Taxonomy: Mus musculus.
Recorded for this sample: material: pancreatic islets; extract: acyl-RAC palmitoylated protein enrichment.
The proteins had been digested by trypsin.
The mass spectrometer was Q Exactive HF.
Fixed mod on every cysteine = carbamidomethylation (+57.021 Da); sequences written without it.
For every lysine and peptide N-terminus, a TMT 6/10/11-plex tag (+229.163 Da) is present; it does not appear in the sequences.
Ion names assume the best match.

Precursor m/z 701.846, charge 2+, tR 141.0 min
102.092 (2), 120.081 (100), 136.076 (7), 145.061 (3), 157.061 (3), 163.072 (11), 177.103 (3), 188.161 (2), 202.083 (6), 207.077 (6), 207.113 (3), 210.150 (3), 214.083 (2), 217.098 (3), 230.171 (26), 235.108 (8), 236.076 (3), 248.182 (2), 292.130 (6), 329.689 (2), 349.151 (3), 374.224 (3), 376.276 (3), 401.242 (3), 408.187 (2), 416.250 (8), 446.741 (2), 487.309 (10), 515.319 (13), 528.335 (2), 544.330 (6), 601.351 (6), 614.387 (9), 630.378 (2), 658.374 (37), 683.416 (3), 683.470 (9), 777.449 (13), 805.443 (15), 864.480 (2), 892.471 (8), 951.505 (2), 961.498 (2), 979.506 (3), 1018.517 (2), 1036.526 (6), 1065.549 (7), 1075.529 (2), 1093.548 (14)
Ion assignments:
163.072 y2 +SG
374.224 b2 +GS
487.309 b3 +L
544.330 b4 +G
601.351 b5 +G
658.374 b6 +G
805.443 b7 +F
892.471 b8 +S
979.506 b9 +S
1036.526 b10 +G
1093.548 b11 +G
145.061 y2-H2O
292.130 y3-H2O
349.151 y4-H2O
961.498 b9-H2O
1018.517 b10-H2O
1075.529 b11-H2O
630.378 a6
777.449 a7
864.480 a8
951.505 a9
1065.549 a11
202.083 internal-SGG
207.113 internal-FS-CO
217.098 internal-FS-H2O
235.108 internal-FS
120.081 imm F
230.171 tag ion
What it could be:
1. GSLGGGFSSGGFSG: 0.99
Modified residues: only the fixed ones
Monoisotopic mass: 1401.6727 Da
Share of listed intensity explained: 78%
Cleavages seen: 11 of 13
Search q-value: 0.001
Protein: Keratin, type I cytoskeletal 10 (KRT10, P13645)
Residues: 41-54
Neutral mass: 1401.677 Da
Peptide ends: one end was not made by the enzyme
Order not shown by the fragments: G1-S2, S13-G14